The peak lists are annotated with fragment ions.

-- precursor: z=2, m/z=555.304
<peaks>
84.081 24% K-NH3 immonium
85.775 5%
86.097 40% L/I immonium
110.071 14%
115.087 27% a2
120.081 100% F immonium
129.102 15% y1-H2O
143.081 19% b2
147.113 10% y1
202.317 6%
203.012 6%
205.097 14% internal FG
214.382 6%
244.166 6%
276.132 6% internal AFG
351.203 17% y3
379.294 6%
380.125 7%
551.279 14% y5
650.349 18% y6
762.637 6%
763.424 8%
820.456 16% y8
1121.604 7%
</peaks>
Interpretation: AAFGLVAEGFK, probability 0.99
Mods: none
Elemental formula: C53H80N12O14
Theoretical neutral mass: 1108.5917 Da
Share of listed intensity explained: 80%
Bond coverage: 6 of 10
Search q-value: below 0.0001
Taxon: Diaphorina citri
Observed mass: 1108.593 Da
Order taken from the database: G4-L5, A7-E8, G9-F10

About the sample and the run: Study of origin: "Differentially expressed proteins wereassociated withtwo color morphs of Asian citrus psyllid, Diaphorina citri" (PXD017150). Taxon: Diaphorina citri. Digestion: trypsin. Instrument for these spectra: Q Exactive.